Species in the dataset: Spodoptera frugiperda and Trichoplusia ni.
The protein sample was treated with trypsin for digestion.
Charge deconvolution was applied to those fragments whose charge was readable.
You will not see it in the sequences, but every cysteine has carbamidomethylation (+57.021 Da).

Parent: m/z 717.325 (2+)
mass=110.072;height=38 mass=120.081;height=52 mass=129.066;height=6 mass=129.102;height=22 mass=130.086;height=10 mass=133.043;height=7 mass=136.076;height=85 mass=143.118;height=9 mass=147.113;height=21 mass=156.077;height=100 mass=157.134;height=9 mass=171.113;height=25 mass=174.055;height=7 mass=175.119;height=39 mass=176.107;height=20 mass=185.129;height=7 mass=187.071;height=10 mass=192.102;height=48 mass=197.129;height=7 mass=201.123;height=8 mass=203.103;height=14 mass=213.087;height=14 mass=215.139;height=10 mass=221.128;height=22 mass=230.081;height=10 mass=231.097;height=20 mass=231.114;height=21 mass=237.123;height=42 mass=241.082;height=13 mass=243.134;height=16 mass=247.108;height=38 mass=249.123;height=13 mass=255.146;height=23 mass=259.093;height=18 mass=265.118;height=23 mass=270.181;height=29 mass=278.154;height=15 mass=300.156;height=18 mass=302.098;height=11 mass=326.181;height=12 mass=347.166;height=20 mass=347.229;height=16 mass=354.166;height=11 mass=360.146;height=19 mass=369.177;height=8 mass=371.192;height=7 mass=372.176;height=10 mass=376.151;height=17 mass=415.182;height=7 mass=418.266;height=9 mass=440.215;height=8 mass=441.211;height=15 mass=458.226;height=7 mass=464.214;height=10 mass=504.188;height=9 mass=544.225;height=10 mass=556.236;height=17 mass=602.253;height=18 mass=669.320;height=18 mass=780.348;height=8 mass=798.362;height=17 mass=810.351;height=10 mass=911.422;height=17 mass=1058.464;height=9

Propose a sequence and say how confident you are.
YTEELELDDAVH (confidence 0.99)

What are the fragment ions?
{"110.072": "H immonium", "136.076": "Y immonium", "156.077": "y1", "237.123": "a2", "247.108": "b2-H2O", "255.146": "y2", "265.118": "b2", "302.098": "int(DDA)", "326.181": "y3", "354.166": "int(EEL-H2O)", "372.176": "int(EEL)", "376.151": "b3-H2O", "415.182": "int(LDDA)", "441.211": "y4", "556.236": "y5", "669.320": "y6", "780.348": "y7-H2O", "798.362": "y7"}

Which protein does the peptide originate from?
Proteasome subunit alpha type (LOC118278603, A0A2H1VM92, Spodoptera frugiperda), residues 178 to 189 (other genes whose proteins hold it: 1).

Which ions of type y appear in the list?
y1, y2, y3, y4, y5, y6 and y7.

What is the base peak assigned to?
m/z 156.077 is assigned as y1, that is, the last residue (H), charge 1+.